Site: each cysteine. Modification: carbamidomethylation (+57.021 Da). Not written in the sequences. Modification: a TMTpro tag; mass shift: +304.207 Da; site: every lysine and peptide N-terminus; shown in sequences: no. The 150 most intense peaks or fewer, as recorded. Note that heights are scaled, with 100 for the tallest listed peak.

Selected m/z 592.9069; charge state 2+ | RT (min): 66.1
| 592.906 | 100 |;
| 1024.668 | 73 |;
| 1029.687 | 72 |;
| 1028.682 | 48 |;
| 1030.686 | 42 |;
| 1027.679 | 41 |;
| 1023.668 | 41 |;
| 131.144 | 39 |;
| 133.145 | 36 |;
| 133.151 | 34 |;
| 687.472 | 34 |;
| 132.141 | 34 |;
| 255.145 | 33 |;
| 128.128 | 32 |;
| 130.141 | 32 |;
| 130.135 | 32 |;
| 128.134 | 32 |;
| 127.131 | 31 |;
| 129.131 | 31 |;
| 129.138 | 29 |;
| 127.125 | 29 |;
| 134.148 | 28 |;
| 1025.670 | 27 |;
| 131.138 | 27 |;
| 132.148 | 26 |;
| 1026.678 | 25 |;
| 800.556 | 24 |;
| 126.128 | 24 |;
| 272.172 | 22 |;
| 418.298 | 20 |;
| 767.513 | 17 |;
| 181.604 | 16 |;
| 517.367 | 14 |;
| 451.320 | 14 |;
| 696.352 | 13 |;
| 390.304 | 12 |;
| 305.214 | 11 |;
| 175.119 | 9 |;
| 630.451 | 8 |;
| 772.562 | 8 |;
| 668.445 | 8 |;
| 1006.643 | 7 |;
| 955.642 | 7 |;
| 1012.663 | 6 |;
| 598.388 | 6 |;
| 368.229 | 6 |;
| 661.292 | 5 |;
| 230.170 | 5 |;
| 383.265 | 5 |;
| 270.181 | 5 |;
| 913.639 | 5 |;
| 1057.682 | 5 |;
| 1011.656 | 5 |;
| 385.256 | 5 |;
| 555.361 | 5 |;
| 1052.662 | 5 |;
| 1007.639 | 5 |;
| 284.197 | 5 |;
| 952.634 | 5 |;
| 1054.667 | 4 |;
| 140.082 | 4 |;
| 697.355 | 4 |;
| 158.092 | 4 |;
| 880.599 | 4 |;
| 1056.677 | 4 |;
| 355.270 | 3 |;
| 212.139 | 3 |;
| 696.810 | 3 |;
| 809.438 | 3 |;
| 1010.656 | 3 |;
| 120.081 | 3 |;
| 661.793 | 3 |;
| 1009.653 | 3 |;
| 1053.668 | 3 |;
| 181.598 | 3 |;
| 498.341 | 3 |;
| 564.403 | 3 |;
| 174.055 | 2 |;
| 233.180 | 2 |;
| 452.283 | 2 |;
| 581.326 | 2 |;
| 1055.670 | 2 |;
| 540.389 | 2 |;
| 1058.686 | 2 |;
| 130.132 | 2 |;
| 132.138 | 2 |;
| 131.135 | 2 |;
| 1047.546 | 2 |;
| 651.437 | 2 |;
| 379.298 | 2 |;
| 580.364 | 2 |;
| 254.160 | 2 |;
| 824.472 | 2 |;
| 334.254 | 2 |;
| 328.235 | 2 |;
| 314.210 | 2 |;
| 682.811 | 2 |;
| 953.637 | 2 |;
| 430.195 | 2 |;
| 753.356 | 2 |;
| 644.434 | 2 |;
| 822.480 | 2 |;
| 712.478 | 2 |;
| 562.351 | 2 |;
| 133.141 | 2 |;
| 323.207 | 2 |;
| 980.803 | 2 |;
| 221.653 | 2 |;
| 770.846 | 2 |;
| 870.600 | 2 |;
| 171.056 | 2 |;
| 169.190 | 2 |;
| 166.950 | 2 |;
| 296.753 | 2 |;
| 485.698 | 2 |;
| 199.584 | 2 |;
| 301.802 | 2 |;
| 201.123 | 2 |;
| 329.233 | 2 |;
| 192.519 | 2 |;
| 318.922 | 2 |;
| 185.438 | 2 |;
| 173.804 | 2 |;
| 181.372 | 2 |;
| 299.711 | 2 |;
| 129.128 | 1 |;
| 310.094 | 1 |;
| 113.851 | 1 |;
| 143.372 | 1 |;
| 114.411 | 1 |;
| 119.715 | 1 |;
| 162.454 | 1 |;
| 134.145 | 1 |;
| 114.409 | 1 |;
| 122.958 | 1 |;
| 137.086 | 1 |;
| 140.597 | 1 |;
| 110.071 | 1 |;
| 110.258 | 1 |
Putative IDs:
* IVLGLLPR 99%
Modifications: only the fixed ones | Elemental formula: C50[13C]7H102N12[15N]2O12 | Monoisotopic mass: 1183.7977 Da | Backbone bonds with an ion: 7 of 7 | Protein match: Platelet-activating factor acetylhydrolase IB subunit alpha2 (Pafah1b2, Q61206) | Organism: Mus musculus | Observed mass: 1183.799 Da
Peak identities:
* 126.128 = reporter ion
* 127.125 = reporter ion
* 127.131 = reporter ion
* 128.128 = reporter ion
* 128.134 = reporter ion
* 129.128 = reporter ion
* 129.131 = reporter ion
* 129.138 = reporter ion
* 130.132 = reporter ion
* 130.135 = reporter ion
* 130.141 = reporter ion
* 131.135 = reporter ion
* 131.138 = reporter ion
* 131.144 = reporter ion
* 132.138 = reporter ion
* 132.141 = reporter ion
* 132.148 = reporter ion
* 133.141 = reporter ion
* 133.145 = reporter ion
* 133.151 = reporter ion
* 134.145 = reporter ion
* 134.148 = reporter ion
* 158.092 = y(1)-NH3
* 175.119 = y(1)
* 254.160 = y(2)-H2O
* 255.145 = y(2)-NH3
* 270.181 = internal-VLG
* 272.172 = y(2)
* 284.197 = internal-LGL
* 305.214 = tag ion
* 368.229 = y(3)-NH3
* 383.265 = internal-VLGL
* 385.256 = y(3)
* 390.304 = a(1)
* 418.298 = b(1)
* 498.341 = y(4)
* 517.367 = b(2)
* 555.361 = y(5)
* 592.906 = precursor^2
* 630.451 = b(3)
* 668.445 = y(6)
* 687.472 = b(4)
* 767.513 = y(7)
* 772.562 = a(5)
* 800.556 = b(5)
* 913.639 = b(6)

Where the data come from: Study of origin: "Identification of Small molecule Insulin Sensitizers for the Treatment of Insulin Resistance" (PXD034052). The sample was prepared from Mus musculus. Experimental condition: multiplex: pooled TMTpro-16plex channels of mixed experimental conditions. Digestion enzyme: trypsin. The measurements used Orbitrap Eclipse as the mass spectrometer and HCD for fragmentation.